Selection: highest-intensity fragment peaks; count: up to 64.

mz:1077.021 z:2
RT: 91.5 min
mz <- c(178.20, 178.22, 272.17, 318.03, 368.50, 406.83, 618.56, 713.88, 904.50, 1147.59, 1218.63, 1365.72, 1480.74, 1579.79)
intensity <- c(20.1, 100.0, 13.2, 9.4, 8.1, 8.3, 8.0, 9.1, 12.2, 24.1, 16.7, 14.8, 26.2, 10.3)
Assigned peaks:
904.50  y6
1147.59  y8 +GW
1218.63  y9 +A
1365.72  y10 +F
1480.74  y11 +D
1579.79  y12 +V
Peptide call: SEVEEVDFAGWLC[+57.0215]K[+114.0429]TLR
ID confidence: 90%
Calculated mass: 2152.0259 Da
Matched intensity: 37%
Bond coverage: 6 of 16
Order not shown by the fragments: S1-E5, G10-W11, L12-R17

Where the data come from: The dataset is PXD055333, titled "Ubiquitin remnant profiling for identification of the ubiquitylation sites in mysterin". Sample origin: Homo sapiens. Protein cleavage by trypsin. The measurements used Orbitrap Fusion Lumos as the mass spectrometer and HCD for fragmentation.